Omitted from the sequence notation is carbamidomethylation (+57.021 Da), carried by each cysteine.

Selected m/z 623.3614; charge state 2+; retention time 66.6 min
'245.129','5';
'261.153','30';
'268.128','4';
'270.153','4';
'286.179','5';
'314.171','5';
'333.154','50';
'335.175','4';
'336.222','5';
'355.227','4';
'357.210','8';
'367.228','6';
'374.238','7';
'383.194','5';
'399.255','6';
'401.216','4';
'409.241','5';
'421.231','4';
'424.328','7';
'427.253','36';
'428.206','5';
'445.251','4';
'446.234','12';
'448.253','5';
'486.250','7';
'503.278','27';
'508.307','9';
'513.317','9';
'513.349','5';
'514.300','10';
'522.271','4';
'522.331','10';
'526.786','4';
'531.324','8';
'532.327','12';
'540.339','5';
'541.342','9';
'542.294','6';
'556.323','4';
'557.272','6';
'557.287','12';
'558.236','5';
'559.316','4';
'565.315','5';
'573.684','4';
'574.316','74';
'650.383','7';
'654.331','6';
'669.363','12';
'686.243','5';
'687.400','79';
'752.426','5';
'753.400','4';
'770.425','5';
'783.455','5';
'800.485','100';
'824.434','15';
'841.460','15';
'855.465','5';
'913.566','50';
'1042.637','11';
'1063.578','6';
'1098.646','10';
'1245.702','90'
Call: FGQILIAEINK 99%
Monoisotopic mass: 1244.7129 Da
Share of listed intensity explained: 59%
Backbone bonds with an ion: 8 of 10
Observed mass: 1244.708 Da
Explained peaks:
'245.129','5' (?);
'261.153','30' (y(2));
'268.128','4' (?);
'270.153','4' (?);
'286.179','5' (?);
'314.171','5' (int(IAE));
'333.154','50' (b(3));
'335.175','4' (?);
'336.222','5' (?);
'355.227','4' (?);
'357.210','8' (y(3)-NH3);
'367.228','6' (?);
'374.238','7' (y(3));
'383.194','5' (?);
'399.255','6' (?);
'401.216','4' (?);
'409.241','5' (?);
'421.231','4' (?);
'424.328','7' (?);
'427.253','36' (int(LIAE));
'428.206','5' (?);
'445.251','4' (?);
'446.234','12' (b(4));
'448.253','5' (?);
'486.250','7' (y(4)-NH3);
'503.278','27' (y(4));
'508.307','9' (?);
'513.317','9' (?);
'513.349','5' (?);
'514.300','10' (?);
'522.271','4' (?);
'522.331','10' (?);
'526.786','4' (?);
'531.324','8' (a(5));
'532.327','12' (?);
'540.339','5' (?);
'541.342','9' (?);
'542.294','6' (b(5)-NH3);
'556.323','4' (?);
'557.272','6' (?);
'557.287','12' (y(5)-NH3);
'558.236','5' (?);
'559.316','4' (b(5));
'565.315','5' (?);
'573.684','4' (?);
'574.316','74' (y(5));
'650.383','7' (?);
'654.331','6' (?);
'669.363','12' (?);
'686.243','5' (?);
'687.400','79' (y(6));
'752.426','5' (?);
'753.400','4' (?);
'770.425','5' (?);
'783.455','5' (y(7)-NH3);
'800.485','100' (y(7));
'824.434','15' (?);
'841.460','15' (?);
'855.465','5' (b(8)-NH3);
'913.566','50' (y(8));
'1042.637','11' (?);
'1063.578','6' (?);
'1098.646','10' (y(10));
'1245.702','90' (?)

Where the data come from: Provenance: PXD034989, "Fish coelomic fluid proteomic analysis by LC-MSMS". The digestion used trypsin. Mass spectrometer used: timsTOF Pro.